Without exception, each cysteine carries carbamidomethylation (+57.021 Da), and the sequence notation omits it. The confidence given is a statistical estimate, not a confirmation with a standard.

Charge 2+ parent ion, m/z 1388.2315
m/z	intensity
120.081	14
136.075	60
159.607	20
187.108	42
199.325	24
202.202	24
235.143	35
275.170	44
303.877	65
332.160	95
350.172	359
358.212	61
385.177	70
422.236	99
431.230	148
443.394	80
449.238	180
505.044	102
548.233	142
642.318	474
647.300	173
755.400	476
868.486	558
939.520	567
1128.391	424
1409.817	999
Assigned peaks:
275.170 → y2
422.236 → y3
642.318 → y5
755.400 → y6
868.486 → y7
939.520 → y8
1409.817 → y12
187.108 → b2
350.172 → b3
449.238 → b4
332.160 → b3-H2O
431.230 → b4-H2O
647.300 → b6-H2O
358.212 → PFL internal
120.081 → Imm-F
136.075 → Imm-Y
Best hit: SVYVSEVGVSSGNTPFLLALLGYFQK (confidence 90%)
Elemental formula: C130H199N29O38; Explained intensity: 82%; Backbone bonds with an ion: 10 of 25; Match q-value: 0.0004; From protein: Phosphate acetyltransferase (PPAR00522_LOCUS16379, A0A7S0VCB8); Location: 39-64; Order not shown by the fragments: S1-V2, S5-T14, P15-L18, G22-Y23, Q25-K26

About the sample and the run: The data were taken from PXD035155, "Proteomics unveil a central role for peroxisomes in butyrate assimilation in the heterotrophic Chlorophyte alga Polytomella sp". Sampled organism(s): Polytomella sp. SAG 198.80. The sample: strain: SAG 198.80; material: cells; medium: HBP medium with butyrate (1 gC/L); time: exponential growth phase. The protease here was trypsin. Instrument for these spectra: Q Exactive HF.